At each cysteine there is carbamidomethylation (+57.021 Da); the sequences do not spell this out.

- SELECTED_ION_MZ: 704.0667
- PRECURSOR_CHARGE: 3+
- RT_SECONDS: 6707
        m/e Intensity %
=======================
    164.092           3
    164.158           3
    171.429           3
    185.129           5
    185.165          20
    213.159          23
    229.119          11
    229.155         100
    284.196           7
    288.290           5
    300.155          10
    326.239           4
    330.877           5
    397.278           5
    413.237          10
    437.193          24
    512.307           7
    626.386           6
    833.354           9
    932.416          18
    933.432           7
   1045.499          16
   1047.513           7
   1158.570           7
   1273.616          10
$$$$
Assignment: IVSDESTAELIDLALVLVPL
Certainty: 0.90
Mods: none
Calculated mass: 2109.1821 Da
Precursor error: -1.8 ppm
Share of listed intensity explained: 74%
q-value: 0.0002
Organism: Madurella mycetomatis
Measured neutral mass: 2109.178 Da
Peptide ends: one end was not made by the enzyme
Order not fixed by the main ion series: I1-V2, S3-E9, L13-V18, P19-L20
Interpreted peaks: 229.155 y2, 213.159 b2, 932.416 b9, 1045.499 b10, 1158.570 b11, 1273.616 b12, 185.165 a2, 185.129 int LA, 229.119 int ID, 284.196 int ALV, 300.155 int DLA, 397.278 int LALV, 413.237 int IDLA

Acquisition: The sample material stems from Madurella mycetomatis. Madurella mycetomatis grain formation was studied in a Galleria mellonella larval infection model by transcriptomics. The sample was digested using trypsin. The fragmentation method was HCD, and the measurements were made on Q Exactive.